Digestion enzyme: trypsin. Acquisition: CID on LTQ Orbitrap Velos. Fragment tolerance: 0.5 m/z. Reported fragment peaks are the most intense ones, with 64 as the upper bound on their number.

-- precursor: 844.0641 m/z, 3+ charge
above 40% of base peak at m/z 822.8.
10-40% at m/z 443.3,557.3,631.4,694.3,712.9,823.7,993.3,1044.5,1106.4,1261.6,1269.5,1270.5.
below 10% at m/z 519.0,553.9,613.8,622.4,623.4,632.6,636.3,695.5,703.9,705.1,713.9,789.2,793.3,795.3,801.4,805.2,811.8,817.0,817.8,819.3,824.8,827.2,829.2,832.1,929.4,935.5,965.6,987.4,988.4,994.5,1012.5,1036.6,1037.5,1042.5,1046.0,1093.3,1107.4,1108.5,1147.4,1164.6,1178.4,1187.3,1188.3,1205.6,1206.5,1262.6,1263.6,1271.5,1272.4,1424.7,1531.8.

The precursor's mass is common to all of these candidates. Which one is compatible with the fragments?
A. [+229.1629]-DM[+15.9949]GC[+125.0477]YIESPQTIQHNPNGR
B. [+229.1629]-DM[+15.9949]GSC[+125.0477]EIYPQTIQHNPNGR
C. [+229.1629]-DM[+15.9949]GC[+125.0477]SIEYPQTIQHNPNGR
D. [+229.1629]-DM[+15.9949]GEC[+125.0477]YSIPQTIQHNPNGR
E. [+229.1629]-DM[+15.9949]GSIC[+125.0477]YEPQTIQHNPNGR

The peptide is [+229.1629]-DM[+15.9949]GSC[+125.0477]EIYPQTIQHNPNGR (B). Count of matched b and y ions: 15 for A, 20 for B, 18 for C, 15 for D and 17 for E.

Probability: 99%
What each peak is: y4+ (443.3) | y9++ (519.0) | y5+ (557.3) | y11++ (631.4) | b4+ (636.3) | y6+ (694.3) | y12++ (712.9) | y8+ (935.5) | b14++ (987.4) | b6+ (993.3) | b6+ 13C (994.5) | y9+ (1036.6) | y9+ 13C (1037.5) | b15++ (1044.5) | b7+ (1106.4) | b7+ 13C (1107.4) | y10+ (1164.6) | y11+ (1261.6) | y11+ 13C (1262.6) | b8+ (1269.5) | b8+ 13C (1270.5) | y12+ (1424.7)